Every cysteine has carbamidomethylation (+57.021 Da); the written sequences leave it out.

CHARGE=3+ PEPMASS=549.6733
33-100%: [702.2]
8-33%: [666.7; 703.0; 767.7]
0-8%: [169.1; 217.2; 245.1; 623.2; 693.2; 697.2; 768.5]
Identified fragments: 702.2 -> y12++, 767.7 -> y13++, 666.7 -> y11++, 217.2 -> a2, 245.1 -> b2
Likeliest peptide: IMASLNLLRYLVIK (0.90)
Elemental formula: C77H135N19O18S; Explained intensity: 85%; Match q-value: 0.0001; Precursor neutral mass: 1645.998 Da; Residues the ladder does not order: S4-K14

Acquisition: Recorded for this sample: run type: standard; material: synthetic tryptic peptide pool. Instrument and fragmentation method: Orbitrap Fusion ETD, CID. Fragment masses are of low resolution, good to about 0.5 m/z. No biological sample was used; the peptides were synthesised.